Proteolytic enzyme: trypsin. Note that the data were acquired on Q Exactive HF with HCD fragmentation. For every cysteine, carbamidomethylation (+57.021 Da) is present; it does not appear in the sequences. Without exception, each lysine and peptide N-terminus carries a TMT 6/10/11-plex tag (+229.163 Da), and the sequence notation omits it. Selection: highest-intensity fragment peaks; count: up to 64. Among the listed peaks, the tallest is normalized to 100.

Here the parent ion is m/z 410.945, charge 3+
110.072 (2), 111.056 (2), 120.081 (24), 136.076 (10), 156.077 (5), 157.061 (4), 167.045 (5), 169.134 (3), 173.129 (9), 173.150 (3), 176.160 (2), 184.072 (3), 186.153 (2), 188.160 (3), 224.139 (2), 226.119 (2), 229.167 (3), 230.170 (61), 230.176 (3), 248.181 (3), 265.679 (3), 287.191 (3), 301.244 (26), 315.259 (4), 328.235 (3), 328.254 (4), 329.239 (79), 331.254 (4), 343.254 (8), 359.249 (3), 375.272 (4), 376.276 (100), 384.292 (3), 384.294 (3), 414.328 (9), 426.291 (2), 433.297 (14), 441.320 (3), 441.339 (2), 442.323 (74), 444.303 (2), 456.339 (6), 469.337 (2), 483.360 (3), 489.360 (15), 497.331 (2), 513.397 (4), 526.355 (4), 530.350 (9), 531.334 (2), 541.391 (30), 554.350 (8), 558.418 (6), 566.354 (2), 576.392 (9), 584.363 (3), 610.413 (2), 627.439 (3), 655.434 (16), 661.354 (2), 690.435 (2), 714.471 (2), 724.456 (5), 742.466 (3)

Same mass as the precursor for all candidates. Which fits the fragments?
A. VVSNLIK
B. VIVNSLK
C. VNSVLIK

Pick B, VIVNSLK. Matched b and y fragment ions: 4 for A, 9 for B and 4 for C.

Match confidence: very high, 98%
Peak identities: cleaved tag at 230.170; a1 at 301.244; b1 at 329.239; y1-NH3 at 359.249; y1 at 376.276; a2 at 414.328; b2 at 442.323; y2 at 489.360; a3 at 513.397; b3 at 541.391; y3 at 576.392; a4 at 627.439; b4 at 655.434; y4 at 690.435; a5 at 714.471; b5-H2O at 724.456; b5 at 742.466